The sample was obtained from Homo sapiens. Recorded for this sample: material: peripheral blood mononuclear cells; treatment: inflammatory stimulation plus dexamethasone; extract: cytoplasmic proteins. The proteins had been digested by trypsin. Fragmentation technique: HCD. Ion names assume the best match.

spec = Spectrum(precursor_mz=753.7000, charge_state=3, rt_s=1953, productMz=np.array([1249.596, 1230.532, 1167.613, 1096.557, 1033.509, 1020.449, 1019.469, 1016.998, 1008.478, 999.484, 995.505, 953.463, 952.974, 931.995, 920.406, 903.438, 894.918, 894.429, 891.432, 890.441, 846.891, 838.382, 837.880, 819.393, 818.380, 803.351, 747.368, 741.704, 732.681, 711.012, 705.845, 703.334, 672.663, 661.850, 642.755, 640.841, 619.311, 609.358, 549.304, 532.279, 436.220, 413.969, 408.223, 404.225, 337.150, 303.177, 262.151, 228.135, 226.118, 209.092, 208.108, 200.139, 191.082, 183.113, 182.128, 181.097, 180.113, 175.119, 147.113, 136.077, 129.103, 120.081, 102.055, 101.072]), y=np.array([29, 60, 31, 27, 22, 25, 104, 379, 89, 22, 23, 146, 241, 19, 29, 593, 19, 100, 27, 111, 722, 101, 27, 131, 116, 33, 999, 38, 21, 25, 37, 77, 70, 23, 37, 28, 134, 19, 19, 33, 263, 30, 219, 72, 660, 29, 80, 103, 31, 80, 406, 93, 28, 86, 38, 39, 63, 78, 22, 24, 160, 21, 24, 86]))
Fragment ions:
| m/z | ion |
|---|---|
| 175.119 | y(1) +R |
| 303.177 | y(3) +AG |
| 404.225 | y(4) +T |
| 532.279 | y(5) +Q |
| 619.311 | y(6) +S |
| 819.393 | y(8) +AE |
| 890.441 | y(9) +A |
| 1019.469 | y(10) +E |
| 703.334 | y(13)^2 +RTE |
| 818.380 | y(15)^2 +TE |
| 846.891 | y(16)^2 +G |
| 903.438 | y(17)^2 +L |
| 952.974 | y(18)^2 +V |
| 1016.998 | y(19)^2 +Q |
| 837.880 | y(16)-H2O^2 |
| 838.382 | y(16)-NH3^2 |
| 894.429 | y(17)-H2O^2 |
| 894.918 | y(17)-NH3^2 |
| 1008.478 | y(19)-NH3^2 |
| 209.092 | b(2)-H2O |
| 337.150 | b(3)-H2O |
| 436.220 | b(4)-H2O |
| 549.304 | b(5)-H2O |
| 747.368 | b(14)-H2O^2 |
| 102.055 | a(1) |
| 200.139 | int. QV-CO |
| 226.118 | int. PQ |
| 228.135 | int. QV |
| 101.072 | immonium Q |
Top candidate: Q(deam)PQVLGTERTEEAAESQTAGR
Probability correct: 95%
Also possible: none
Chemical formula: C91H151N29O38; Precursor mass error: +0.3 ppm; Protein match: Apolipoprotein B receptor (APOBR, Q0VD83); Order not shown by the fragments: Q1-P2, T7-E8, R9-E11, A14-E15, A19-G20